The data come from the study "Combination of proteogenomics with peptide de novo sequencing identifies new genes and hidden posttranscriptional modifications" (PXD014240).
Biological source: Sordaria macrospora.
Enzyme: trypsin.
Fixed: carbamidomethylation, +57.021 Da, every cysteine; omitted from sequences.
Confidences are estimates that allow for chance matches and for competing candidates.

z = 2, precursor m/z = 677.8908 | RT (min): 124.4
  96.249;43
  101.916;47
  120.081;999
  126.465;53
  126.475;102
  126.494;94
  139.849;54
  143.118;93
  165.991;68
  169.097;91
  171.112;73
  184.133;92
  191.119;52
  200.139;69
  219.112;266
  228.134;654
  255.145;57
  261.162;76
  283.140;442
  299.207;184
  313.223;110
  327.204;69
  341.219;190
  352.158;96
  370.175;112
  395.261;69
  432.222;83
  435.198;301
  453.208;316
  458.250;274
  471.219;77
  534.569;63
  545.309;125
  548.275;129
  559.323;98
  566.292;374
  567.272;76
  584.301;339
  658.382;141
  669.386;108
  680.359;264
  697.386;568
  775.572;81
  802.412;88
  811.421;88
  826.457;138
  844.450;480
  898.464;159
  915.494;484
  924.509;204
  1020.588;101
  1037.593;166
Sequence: ITLQPSGFVAPPK
Match confidence: 0.70
Other contenders: none
Measured neutral mass: 1353.767 Da
Annotation: 120.08: imm. F, 341.22: y3, 370.18: int. QPSG, 658.38: y6, 669.39: parent-NH3++, 680.36: b7-NH3, 697.39: b7, 826.46: b8-H2O, 844.45: b8